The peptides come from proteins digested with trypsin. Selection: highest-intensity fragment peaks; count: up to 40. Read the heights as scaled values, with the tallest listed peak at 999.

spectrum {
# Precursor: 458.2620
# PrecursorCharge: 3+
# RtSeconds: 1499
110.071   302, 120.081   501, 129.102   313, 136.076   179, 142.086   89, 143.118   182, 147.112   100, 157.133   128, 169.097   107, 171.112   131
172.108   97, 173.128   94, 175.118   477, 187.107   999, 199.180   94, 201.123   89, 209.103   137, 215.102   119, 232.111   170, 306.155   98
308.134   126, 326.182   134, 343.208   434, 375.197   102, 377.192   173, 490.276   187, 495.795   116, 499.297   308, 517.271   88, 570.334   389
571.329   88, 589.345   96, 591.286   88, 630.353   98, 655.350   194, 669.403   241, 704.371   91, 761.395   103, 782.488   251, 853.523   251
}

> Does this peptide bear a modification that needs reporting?
None to report.

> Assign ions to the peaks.
175.118  y1
343.208  y3
172.108  y3(2+)
499.297  y5
570.334  y6
669.403  y7
782.488  y8
853.523  y9
495.795  y10(2+)
215.102  b2
591.286  b6
704.371  b7
326.182  y3-17
571.329  y12-17(2+)
187.107  a2
143.118  int(VA-28)
169.097  int(PA)
171.112  int(VA)
209.103  int(AH)
306.155  int(PAH)
377.192  int(PAHA)
490.276  int(PAHAL)
589.345  int(PAHALV)
110.071  immonium H

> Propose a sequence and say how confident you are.
DVPAHALVAGVPAR
How sure: near certain, 99%

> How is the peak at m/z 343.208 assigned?
Peak at m/z 343.208, assigned y3: the last 3 residues (PAR), charge 1+.